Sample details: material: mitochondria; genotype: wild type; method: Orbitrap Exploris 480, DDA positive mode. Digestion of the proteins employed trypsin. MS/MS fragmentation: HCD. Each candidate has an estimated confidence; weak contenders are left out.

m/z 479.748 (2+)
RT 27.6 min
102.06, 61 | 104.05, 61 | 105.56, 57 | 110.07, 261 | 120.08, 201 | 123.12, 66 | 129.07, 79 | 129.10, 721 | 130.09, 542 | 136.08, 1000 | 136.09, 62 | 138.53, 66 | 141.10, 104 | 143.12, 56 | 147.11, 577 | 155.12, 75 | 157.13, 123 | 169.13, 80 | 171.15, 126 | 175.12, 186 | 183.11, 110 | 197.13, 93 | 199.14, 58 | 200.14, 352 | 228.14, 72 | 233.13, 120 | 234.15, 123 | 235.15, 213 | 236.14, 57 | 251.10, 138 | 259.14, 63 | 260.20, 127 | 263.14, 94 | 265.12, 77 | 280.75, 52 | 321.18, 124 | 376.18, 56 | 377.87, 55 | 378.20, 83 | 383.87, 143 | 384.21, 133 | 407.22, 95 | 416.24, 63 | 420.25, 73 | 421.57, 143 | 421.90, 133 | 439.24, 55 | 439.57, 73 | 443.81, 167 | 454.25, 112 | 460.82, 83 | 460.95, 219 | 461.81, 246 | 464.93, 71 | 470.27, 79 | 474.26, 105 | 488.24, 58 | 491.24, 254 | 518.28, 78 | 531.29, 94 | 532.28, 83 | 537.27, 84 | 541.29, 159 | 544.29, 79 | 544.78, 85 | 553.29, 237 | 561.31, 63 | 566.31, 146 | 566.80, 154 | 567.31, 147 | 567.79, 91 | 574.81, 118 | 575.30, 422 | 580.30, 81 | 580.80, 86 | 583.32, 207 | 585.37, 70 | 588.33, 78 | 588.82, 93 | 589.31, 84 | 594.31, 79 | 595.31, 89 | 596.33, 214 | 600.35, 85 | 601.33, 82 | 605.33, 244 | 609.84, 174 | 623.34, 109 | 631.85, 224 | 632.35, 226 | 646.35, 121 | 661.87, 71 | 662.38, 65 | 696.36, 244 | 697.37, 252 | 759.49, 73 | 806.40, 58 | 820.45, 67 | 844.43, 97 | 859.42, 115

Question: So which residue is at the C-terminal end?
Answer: Lysine (K)

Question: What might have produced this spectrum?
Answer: VYEFVSSK
Certainty: 99%
Close rivals: nothing close

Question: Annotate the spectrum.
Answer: 147.11 is y1, 234.15 is y2, 321.18 is y3, 420.25 is y4, 567.31 is y5, 696.36 is y6, 859.42 is y7, 263.14 is b2, 129.10 is y1-18, 130.09 is y1-17, 235.15 is a2, 102.06 is immonium E, 120.08 is immonium F, 136.08 is immonium Y

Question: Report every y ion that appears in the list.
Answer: y1, y2, y3, y4, y5, y6 and y7.